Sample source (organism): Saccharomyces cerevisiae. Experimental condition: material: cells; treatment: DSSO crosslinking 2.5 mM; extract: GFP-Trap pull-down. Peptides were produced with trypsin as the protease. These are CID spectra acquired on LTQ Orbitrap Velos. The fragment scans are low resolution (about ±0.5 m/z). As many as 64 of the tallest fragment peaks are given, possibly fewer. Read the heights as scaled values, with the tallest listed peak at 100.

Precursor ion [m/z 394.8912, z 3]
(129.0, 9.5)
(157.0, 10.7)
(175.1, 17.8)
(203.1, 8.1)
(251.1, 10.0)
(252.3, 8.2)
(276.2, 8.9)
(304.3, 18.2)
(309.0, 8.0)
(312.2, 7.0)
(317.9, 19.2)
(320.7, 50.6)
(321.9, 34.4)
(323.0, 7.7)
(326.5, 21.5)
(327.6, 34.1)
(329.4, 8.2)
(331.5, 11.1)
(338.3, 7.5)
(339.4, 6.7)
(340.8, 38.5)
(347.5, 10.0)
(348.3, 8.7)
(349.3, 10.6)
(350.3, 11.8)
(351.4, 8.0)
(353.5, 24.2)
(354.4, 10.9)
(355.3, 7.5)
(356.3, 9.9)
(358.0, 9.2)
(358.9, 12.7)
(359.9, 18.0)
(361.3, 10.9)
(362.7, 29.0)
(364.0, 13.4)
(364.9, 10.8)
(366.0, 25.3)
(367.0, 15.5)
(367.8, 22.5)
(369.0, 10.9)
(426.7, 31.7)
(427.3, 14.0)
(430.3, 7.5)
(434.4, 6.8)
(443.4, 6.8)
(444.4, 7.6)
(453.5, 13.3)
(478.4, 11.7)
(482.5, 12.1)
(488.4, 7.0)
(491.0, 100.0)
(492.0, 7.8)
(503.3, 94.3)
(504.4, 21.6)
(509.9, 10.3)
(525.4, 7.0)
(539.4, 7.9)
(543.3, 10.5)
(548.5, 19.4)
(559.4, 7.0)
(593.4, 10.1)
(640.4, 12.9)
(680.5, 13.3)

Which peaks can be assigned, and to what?
276.2,y2
503.3,y4
640.4,y5
320.7,y5^2+
426.7,y7^2+
491.0,y8^2+
327.6,y8^3+
548.5,y9^2+
203.1,b2
430.3,b4
543.3,b5
680.5,b6
340.8,b6^2+
539.4,y9-18^2+
525.4,b5-18
175.1,y1 or a2
504.4,y4 isotope

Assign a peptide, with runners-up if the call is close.
SDKVLHLNTR
ID confidence: 0.99

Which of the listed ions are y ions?
y2, y4, y5, y7, y8 and y9.